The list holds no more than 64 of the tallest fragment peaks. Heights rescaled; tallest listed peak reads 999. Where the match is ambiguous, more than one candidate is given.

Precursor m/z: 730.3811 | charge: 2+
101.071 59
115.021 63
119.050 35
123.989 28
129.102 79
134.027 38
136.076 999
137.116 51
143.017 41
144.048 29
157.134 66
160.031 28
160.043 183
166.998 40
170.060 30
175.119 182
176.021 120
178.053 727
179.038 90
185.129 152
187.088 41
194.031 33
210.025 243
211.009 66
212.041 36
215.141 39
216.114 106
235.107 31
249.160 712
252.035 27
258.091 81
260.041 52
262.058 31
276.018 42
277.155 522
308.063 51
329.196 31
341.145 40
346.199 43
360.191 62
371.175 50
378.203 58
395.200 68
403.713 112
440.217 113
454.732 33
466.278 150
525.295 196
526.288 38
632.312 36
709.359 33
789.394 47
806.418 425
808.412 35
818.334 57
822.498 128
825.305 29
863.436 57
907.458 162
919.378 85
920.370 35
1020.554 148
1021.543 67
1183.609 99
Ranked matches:
1) YLYLTPQDYKR [0.99]
Calculated monoisotopic mass: 1458.7507 Da
Explained intensity: 53%
Backbone bonds with an ion: 7 of 10
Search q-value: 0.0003
Species: Homo sapiens
Observed mass: 1458.748 Da
Peaks accounted for: y(1) at 175.119, y(3) at 466.278, y(5) at 709.359, y(6) at 806.418, y(6) 2+ at 403.713, y(7) at 907.458, y(8) at 1020.554, y(9) at 1183.609, b(2) at 277.155, b(3) at 440.217, y(6)-NH3 at 789.394, y(6)-NH3 2+ at 395.200, a(2) at 249.160, internal-LT at 215.141, internal-PQD at 341.145, internal-YLT-H2O at 360.191, internal-YLT at 378.203, immonium Q at 101.071, immonium Y at 136.076

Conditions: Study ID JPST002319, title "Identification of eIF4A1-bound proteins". Organism(s): Homo sapiens. The study identifies proteins bound to the translation initiation factor eIF4A1 in HEK293 cells. Lysates from unlabelled naive cells and heavy-labelled cells expressing SBP-tagged eIF4A1 were subjected to streptavidin pulldown and pooled for a single SILAC LC-MS/MS analysis. Recorded for this sample: strain: HEK293; material: cells; extract: streptavidin pulldown; silac mix: light naive cells vs heavy SBP-tagged eIF4A1-expressing cells. Protein cleavage by trypsin. Spectra were acquired on Q Exactive.